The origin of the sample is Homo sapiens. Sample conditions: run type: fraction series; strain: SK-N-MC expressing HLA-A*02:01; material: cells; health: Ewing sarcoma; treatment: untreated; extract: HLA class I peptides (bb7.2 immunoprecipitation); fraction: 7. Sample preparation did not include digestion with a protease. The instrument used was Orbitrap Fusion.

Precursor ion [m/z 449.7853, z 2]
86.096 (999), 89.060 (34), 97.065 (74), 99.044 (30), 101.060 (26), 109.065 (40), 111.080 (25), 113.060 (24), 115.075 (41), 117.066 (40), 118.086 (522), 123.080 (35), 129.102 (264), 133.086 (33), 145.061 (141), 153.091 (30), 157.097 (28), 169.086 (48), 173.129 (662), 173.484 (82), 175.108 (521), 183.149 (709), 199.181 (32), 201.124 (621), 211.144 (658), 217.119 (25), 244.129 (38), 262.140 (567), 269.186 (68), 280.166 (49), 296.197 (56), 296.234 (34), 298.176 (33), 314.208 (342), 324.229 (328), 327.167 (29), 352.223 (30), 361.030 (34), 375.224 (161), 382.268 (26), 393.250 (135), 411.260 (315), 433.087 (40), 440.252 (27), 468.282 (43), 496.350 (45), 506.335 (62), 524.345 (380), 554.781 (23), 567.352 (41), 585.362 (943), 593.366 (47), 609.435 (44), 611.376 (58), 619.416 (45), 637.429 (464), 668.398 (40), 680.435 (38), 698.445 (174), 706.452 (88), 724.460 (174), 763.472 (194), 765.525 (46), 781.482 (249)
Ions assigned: 118.086 [y1]; 175.108 [y2]; 262.140 [y3]; 375.224 [y4]; 585.362 [y6]; 698.445 [y7]; 201.124 [b2]; 314.208 [b3]; 411.260 [b4]; 524.345 [b5]; 637.429 [b6]; 724.460 [b7]; 781.482 [b8]; 157.097 [y2-H2O]; 244.129 [y3-H2O]; 567.352 [y6-H2O]; 680.435 [y7-H2O]; 296.197 [b3-H2O]; 393.250 [b4-H2O]; 506.335 [b5-H2O]; 619.416 [b6-H2O]; 706.452 [b7-H2O]; 763.472 [b8-H2O]; 173.129 [a2]; 496.350 [a5]; 609.435 [a6]; 117.066 [SG-CO internal]; 145.061 [SG internal]; 183.149 [IP-CO internal]; 211.144 [IP internal]; 324.229 [LIP internal]; 468.282 [PIISG internal]; 86.096 [imm(L/I)]
Best candidate: SLIPIISGV [almost certain]
Molecular formula: C42H75N9O12
Calculated monoisotopic mass: 897.5535 Da
Error: +2.8 ppm
Share of listed intensity explained: 87%
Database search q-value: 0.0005
Source protein: Solute carrier family 35 member E1 (SLC35E1, Q96K37)
Protein's organism: Homo sapiens
Measured neutral mass: 897.556 Da
Order not shown by the fragments: S1-L2